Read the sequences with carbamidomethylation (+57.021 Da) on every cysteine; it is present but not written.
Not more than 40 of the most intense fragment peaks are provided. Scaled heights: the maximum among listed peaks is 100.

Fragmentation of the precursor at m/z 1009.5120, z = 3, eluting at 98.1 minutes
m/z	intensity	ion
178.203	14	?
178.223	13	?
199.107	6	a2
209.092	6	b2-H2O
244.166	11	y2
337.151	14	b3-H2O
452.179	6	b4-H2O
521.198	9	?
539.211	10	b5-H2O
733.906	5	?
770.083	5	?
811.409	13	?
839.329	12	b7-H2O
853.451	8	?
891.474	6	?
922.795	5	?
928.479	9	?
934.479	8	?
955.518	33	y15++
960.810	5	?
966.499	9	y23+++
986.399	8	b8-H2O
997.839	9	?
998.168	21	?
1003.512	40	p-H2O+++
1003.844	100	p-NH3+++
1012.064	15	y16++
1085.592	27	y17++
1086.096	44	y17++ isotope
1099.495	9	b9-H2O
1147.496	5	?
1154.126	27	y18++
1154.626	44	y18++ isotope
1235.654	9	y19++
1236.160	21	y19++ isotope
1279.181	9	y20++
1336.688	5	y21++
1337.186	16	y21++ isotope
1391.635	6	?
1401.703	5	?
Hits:
1) EPQDSYHFLPFSLPHRRPHFFFPK, probability 0.90
Mods: none
Chemical formula: C147H200N38O33
Calculated monoisotopic mass: 3025.5140 Da
Backbone bonds with an ion: 9 of 23
Protein: Clusterin (CLU, A0A5F7ZJ02)
Protein's organism: Macaca mulatta

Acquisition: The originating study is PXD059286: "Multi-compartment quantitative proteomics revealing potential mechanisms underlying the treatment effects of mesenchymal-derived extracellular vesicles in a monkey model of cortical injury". Sample origin: Macaca mulatta. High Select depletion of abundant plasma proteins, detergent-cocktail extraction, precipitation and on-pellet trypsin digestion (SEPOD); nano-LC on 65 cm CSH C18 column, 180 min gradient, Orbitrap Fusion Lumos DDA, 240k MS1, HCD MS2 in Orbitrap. The sample: material: depleted plasma; health: cortical injury of primary motor cortex; time: 14 days after injury (before second infusion). Proteolysis: trypsin. Instrument: Orbitrap Fusion Lumos (fragmentation by HCD).